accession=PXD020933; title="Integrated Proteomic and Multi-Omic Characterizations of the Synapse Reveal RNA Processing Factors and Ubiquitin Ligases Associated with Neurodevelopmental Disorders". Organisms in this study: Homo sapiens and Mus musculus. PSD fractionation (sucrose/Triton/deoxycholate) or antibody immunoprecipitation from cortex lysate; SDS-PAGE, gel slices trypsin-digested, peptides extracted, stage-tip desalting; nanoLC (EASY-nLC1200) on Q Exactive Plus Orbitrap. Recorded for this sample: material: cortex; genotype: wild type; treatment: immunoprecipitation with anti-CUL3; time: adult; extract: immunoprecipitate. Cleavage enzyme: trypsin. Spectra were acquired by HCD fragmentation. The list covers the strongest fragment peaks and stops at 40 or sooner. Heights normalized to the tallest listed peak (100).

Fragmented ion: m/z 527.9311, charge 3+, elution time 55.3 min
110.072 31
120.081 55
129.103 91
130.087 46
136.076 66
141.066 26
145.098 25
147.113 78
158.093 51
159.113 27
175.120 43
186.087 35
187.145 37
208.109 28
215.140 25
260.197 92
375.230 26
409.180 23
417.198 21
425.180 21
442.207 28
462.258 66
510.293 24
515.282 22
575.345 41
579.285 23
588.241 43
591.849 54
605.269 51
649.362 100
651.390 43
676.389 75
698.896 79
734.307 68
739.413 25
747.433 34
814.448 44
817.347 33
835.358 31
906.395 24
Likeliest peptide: (ac)-QRDYETATLSDIK
Probability: 0.85
Explained intensity: 58%
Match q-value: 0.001
Source protein: Alpha-actinin-4 (Actn4, P57780)
Location: 439-451
Species: Mus musculus
Precursor neutral mass: 1580.771 Da
Fragment ions:
110.072 31 ?
120.081 55 ?
129.103 91 y1-H2O
130.087 46 y1-NH3
136.076 66 Y immonium
141.066 26 ?
145.098 25 ?
147.113 78 y1
158.093 51 ?
159.113 27 ?
175.120 43 ?
186.087 35 ?
187.145 37 int TL-CO
208.109 28 ?
215.140 25 int TL
260.197 92 y2
375.230 26 y3
409.180 23 b6-H2O++
417.198 21 int TLSD
425.180 21 b3-NH3
442.207 28 b3
462.258 66 y4
510.293 24 ?
515.282 22 ?
575.345 41 y5
579.285 23 ?
588.241 43 b4-NH3
591.849 54 ?
605.269 51 b4
649.362 100 ?
651.390 43 ?
676.389 75 y6
698.896 79 ?
734.307 68 b5
739.413 25 ?
747.433 34 y7
814.448 44 ?
817.347 33 b6-H2O
835.358 31 b6
906.395 24 b7